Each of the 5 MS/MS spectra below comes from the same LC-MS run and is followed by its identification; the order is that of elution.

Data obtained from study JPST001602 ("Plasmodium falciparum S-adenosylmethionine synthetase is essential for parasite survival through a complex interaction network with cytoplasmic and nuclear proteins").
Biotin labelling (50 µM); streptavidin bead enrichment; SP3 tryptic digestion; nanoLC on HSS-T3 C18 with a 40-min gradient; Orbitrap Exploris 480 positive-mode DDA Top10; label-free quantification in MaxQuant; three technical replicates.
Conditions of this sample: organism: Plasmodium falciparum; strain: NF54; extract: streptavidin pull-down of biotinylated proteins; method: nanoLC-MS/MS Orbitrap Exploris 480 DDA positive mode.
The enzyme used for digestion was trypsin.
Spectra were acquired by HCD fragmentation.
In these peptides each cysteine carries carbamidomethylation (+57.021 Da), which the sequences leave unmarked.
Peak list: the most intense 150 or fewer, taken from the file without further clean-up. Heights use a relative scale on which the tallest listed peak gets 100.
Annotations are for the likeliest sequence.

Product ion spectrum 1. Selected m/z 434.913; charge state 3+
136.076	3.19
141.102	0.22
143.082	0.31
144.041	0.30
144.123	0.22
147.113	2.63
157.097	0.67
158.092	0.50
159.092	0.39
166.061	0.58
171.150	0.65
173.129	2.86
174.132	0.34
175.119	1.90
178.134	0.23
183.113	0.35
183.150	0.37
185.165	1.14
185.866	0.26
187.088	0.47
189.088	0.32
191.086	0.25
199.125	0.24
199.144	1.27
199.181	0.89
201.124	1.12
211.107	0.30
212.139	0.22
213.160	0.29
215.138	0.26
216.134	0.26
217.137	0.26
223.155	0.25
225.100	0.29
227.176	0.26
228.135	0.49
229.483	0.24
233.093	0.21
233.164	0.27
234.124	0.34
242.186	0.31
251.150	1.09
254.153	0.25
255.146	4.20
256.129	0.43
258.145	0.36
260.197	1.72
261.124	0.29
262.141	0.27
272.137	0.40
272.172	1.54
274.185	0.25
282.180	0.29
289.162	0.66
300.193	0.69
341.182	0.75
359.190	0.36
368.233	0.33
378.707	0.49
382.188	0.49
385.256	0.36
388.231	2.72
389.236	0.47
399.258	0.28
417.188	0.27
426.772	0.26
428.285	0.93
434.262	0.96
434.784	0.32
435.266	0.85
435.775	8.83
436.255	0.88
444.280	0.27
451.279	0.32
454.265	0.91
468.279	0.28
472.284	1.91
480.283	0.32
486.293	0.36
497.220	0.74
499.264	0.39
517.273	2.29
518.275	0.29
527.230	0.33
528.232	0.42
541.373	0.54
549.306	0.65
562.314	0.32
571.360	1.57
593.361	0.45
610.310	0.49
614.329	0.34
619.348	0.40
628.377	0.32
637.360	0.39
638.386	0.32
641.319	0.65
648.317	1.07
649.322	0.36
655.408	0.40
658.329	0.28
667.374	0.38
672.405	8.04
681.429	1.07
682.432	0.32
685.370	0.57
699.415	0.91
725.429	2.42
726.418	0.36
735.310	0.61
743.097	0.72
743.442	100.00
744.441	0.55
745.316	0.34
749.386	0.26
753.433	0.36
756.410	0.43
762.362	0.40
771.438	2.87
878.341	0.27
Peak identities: [(175.119, "y1"), (289.162, "y2"), (388.231, "y3"), (517.273, "y4"), (648.317, "y5"), (762.362, "y6"), (359.190, "y9^3+"), (428.285, "b4"), (541.373, "b5"), (655.408, "b6"), (158.092, "y1-NH3"), (272.137, "y2-NH3"), (499.264, "y4-H2O"), (745.316, "y6-NH3"), (638.386, "b6-NH3"), (389.236, "y3 isotope"), (518.275, "y4 isotope"), (649.322, "y5 isotope")]
Sequence: KVTVLNMEVNR [highly likely]
Modified residues: none; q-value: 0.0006

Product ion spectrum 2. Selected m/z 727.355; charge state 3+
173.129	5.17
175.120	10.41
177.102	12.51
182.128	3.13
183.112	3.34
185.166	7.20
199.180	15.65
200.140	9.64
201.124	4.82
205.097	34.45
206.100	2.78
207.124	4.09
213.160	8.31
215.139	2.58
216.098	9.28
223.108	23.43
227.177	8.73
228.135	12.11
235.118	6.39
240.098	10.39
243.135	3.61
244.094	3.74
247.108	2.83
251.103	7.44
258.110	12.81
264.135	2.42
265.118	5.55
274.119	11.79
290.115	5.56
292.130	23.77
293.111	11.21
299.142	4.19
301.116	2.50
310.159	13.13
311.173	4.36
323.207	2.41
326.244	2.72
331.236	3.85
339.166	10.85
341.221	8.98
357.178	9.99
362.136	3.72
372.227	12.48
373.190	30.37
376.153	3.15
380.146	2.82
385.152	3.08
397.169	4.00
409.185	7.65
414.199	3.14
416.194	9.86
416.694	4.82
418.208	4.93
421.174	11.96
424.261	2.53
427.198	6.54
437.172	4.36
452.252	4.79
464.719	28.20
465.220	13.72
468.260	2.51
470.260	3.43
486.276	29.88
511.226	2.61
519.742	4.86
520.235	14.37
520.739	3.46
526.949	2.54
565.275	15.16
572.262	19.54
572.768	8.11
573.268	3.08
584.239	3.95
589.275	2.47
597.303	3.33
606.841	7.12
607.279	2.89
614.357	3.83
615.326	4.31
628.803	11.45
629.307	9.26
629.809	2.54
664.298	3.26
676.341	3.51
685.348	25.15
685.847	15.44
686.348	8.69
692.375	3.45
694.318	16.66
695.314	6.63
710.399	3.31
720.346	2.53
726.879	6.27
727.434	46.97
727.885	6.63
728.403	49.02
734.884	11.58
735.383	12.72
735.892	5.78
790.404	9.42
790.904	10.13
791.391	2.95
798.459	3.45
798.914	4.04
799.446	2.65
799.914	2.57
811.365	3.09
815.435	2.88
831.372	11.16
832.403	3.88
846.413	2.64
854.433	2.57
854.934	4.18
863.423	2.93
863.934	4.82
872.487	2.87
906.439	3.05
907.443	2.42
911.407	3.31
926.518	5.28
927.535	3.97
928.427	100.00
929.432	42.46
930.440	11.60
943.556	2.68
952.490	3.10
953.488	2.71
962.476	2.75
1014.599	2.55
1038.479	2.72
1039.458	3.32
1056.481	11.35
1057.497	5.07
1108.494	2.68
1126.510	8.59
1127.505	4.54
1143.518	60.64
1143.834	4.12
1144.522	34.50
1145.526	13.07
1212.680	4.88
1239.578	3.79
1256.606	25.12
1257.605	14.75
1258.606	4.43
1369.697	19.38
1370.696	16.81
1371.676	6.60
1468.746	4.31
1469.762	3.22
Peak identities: [(175.120, "y1"), (418.208, "y3"), (565.275, "y4"), (694.318, "y5"), (831.372, "y6"), (416.194, "y6^2+"), (928.427, "y7"), (464.719, "y7^2+"), (1056.481, "y8"), (1143.518, "y9"), (572.262, "y9^2+"), (1256.606, "y10"), (628.803, "y10^2+"), (1369.697, "y11"), (685.348, "y11^2+"), (1468.746, "y12"), (734.884, "y12^2+"), (798.914, "y13^2+"), (863.423, "y14^2+"), (205.097, "b2"), (292.130, "b3"), (584.239, "b5"), (811.365, "b7"), (911.407, "y7-NH3"), (1038.479, "y8-H2O"), (1039.458, "y8-NH3"), (519.742, "y8-H2O^2+"), (520.235, "y8-NH3^2+"), (1126.510, "y9-NH3"), (1239.578, "y10-NH3"), (676.341, "y11-H2O^2+"), (790.404, "y13-NH3^2+"), (854.433, "y14-H2O^2+"), (854.934, "y14-NH3^2+"), (274.119, "b3-H2O"), (906.439, "b8-H2O"), (177.102, "a2"), (264.135, "a3"), (173.129, "int(IS-CO)"), (183.112, "int(IS-H2O)"), (185.166, "int(VL-CO)"), (199.180, "int(LI-CO)"), (201.124, "int(IS)"), (207.124, "int(PH-CO)"), (213.160, "int(VL)"), (216.098, "int(SQ)"), (223.108, "int(SY-CO)"), (227.177, "int(LI)"), (235.118, "int(PH)"), (240.098, "int(EQ-H2O)"), (244.094, "int(NE)"), (251.103, "int(SY)"), (258.110, "int(EQ)"), (326.244, "int(VLI)"), (339.166, "int(EQV-H2O)"), (341.221, "int(QVL)"), (357.178, "int(EQV)"), (362.136, "int(SYE-H2O)"), (380.146, "int(SYE)"), (421.174, "int(YEQ)"), (470.260, "int(EQVL)"), (206.100, "b2 isotope"), (416.694, "y6^2+ isotope"), (465.220, "y7^2+ isotope"), (520.739, "y8-NH3^2+ isotope"), (572.768, "y9^2+ isotope"), (573.268, "y9^2+ 2nd isotope"), (629.307, "y10^2+ isotope"), (629.809, "y10^2+ 2nd isotope"), (685.847, "y11^2+ isotope"), (686.348, "y11^2+ 2nd isotope"), (735.383, "y12^2+ isotope"), (790.904, "y13-NH3^2+ isotope"), (907.443, "b8-H2O isotope"), (929.432, "y7 isotope"), (930.440, "y7 2nd isotope"), (1127.505, "y9-NH3 isotope"), (1144.522, "y9 isotope"), (1145.526, "y9 2nd isotope"), (1257.605, "y10 isotope"), (1258.606, "y10 2nd isotope"), (1370.696, "y11 isotope"), (1469.762, "y12 isotope")]
Sequence: FGSYEQVLISQPHEFNER [almost certain]
Modified residues: none; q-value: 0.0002
Probably mixed in: LNGEIQALELPQK (2+, m/z 726.91): b2 228.135, y3 372.227, b4 414.199, y5 614.357, y6 727.434

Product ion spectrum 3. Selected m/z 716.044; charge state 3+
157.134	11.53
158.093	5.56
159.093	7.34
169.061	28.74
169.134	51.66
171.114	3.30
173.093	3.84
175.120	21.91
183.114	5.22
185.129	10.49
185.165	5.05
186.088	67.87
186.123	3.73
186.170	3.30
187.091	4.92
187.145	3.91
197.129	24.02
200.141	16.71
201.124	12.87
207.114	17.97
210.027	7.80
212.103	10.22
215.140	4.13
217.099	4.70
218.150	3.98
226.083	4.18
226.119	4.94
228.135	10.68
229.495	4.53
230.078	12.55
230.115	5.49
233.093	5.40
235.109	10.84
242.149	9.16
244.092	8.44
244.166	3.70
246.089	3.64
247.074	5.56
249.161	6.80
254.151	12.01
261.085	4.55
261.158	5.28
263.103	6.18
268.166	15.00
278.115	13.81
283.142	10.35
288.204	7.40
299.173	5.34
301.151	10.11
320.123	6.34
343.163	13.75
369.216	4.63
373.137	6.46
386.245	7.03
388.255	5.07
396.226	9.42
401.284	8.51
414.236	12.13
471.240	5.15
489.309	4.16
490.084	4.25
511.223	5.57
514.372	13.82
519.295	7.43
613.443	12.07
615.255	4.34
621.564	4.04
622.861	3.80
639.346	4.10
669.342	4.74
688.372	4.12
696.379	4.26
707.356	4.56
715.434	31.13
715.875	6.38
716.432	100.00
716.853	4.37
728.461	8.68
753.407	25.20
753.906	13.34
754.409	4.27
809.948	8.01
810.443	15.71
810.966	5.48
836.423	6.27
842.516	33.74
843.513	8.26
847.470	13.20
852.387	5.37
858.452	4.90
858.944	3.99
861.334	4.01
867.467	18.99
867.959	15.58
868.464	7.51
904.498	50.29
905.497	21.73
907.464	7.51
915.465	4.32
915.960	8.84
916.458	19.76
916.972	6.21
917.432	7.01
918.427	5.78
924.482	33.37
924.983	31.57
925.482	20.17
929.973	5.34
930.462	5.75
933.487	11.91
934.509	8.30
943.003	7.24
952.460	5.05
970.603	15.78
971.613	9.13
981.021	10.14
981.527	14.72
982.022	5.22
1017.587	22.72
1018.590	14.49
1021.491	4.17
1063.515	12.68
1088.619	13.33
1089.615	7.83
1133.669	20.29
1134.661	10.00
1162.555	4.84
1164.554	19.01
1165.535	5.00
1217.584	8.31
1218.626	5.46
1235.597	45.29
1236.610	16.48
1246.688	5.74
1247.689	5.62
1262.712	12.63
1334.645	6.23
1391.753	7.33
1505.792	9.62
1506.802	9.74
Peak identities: [(175.120, "y1"), (288.204, "y2"), (401.284, "y3"), (514.372, "y4"), (613.443, "y5"), (728.461, "y6"), (842.516, "y7"), (970.603, "y8"), (1133.669, "y9"), (1262.712, "y10"), (1391.753, "y11"), (696.379, "y11^2+"), (1505.792, "y12"), (753.407, "y12^2+"), (809.948, "y13^2+"), (867.467, "y14^2+"), (924.482, "y15^2+"), (981.021, "y16^2+"), (186.088, "b2"), (299.173, "b3"), (929.973, "b16^2+"), (622.861, "y10-H2O^2+"), (858.452, "y14-H2O^2+"), (915.465, "y15-H2O^2+"), (915.960, "y15-NH3^2+"), (169.061, "b2-NH3"), (511.223, "b5-NH3"), (158.093, "a2"), (343.163, "int(IND)"), (373.137, "int(NEE)"), (187.091, "b2 isotope"), (753.906, "y12^2+ isotope"), (754.409, "y12^2+ 2nd isotope"), (843.513, "y7 isotope"), (924.983, "y15^2+ isotope"), (925.482, "y15^2+ 2nd isotope"), (971.613, "y8 isotope"), (981.527, "y16^2+ isotope"), (982.022, "y16^2+ 2nd isotope"), (1506.802, "y12 isotope")]
Sequence: ANINDLNEEYKNDVLLLR [almost certain]
Modified residues: none; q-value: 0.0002
Probably mixed in: IAGTAIGGGTLMGLAK (2+, m/z 715.91): b2 185.129, y2 218.150, b3 242.149, y4 388.255, b5 414.236, y5 519.295, y9 847.470, y10 904.498, y12 1088.619, y14 1246.688

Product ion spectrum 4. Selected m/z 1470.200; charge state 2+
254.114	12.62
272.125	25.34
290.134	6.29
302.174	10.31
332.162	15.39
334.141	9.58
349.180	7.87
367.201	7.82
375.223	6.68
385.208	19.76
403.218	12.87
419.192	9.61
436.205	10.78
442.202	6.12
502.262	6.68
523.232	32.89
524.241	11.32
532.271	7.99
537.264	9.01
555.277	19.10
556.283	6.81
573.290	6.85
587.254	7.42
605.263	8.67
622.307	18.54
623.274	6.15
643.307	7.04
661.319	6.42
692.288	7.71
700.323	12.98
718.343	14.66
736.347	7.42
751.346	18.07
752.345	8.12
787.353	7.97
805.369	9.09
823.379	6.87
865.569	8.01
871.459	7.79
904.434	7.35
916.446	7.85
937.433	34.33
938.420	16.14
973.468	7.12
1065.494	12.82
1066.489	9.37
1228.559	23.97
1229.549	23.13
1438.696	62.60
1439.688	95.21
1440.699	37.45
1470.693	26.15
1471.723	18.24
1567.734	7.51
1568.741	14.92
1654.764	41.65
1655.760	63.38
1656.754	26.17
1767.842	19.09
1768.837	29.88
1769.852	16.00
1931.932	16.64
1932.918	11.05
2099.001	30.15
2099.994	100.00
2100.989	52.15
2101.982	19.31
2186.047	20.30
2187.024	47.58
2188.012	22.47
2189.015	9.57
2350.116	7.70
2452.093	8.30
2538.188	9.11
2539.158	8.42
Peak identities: [(436.205, "y4"), (523.232, "y5"), (622.307, "y6"), (751.346, "y7"), (937.433, "y8"), (1065.494, "y9"), (1228.559, "y10"), (1438.696, "y12"), (1567.734, "y13"), (1654.764, "y14"), (1767.842, "y15"), (2099.001, "y18"), (2186.047, "y19"), (290.134, "b3"), (403.218, "b4"), (272.125, "b3-H2O"), (385.208, "b4-H2O"), (573.290, "b6-H2O"), (736.347, "b7-H2O"), (823.379, "b8-H2O"), (375.223, "a4"), (302.174, "int(TIS)"), (332.162, "int(PAY)"), (419.192, "int(YSPA)"), (661.319, "int(PAYISE)"), (752.345, "y7 isotope"), (1066.489, "y9 isotope"), (1439.688, "y12 isotope"), (1440.699, "y12 2nd isotope"), (1655.760, "y14 isotope"), (1656.754, "y14 2nd isotope"), (1768.837, "y15 isotope"), (1769.852, "y15 2nd isotope")]
Sequence: STTISTYSPAYISEPIYQWEVSSSDK [almost certain]
Modified residues: none; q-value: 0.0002

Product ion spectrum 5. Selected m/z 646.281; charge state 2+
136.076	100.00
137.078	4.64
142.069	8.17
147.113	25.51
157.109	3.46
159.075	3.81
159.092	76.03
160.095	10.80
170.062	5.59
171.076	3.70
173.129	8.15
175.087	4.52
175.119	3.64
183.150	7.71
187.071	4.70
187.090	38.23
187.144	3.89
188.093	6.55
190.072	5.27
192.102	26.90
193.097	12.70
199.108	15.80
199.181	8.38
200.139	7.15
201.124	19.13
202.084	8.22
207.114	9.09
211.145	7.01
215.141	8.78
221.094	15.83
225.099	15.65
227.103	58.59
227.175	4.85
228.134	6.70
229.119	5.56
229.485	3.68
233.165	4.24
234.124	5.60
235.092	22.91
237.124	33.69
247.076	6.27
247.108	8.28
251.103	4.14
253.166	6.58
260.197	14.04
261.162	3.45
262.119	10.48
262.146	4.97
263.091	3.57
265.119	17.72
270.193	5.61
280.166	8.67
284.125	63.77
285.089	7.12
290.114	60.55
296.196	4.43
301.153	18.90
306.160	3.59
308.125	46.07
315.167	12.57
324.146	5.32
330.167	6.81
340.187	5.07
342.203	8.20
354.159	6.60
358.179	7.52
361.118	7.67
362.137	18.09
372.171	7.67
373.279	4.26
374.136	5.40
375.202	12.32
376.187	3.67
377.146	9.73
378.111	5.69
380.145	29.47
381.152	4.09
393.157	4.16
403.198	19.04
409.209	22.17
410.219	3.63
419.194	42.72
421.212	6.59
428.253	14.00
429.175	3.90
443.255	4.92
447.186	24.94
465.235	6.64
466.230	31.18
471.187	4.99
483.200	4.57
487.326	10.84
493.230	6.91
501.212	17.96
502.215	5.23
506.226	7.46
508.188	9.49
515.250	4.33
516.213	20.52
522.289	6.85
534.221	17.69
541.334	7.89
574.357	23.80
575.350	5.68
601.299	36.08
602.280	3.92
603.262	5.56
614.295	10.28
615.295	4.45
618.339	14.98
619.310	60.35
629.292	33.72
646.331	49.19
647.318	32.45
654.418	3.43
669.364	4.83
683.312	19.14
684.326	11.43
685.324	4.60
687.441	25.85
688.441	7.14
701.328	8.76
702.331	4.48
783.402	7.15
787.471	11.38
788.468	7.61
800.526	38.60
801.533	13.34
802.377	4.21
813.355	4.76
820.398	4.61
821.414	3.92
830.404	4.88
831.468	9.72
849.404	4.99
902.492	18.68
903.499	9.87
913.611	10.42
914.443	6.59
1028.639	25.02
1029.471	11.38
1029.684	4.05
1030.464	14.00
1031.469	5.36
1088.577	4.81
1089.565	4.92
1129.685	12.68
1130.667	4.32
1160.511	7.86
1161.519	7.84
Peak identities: [(147.113, "y1"), (409.209, "y3"), (522.289, "y4"), (669.364, "y5"), (783.402, "y6"), (914.443, "y7"), (1029.471, "y8"), (1160.511, "y9"), (263.091, "b2"), (378.111, "b3"), (235.092, "a2"), (1161.519, "y9 isotope")]
Sequence: MMDMNFLFDK [highly likely]
Modified residues: none; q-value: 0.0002
Probably mixed in: YTDILISNILK (2+, m/z 646.88): y2 260.197, b2 265.119, y3 373.279, b3 380.145, y4 487.326, b4 493.230, y5 574.357, y6 687.441, y7 800.526, y8 913.611, y9 1028.639, y10 1129.685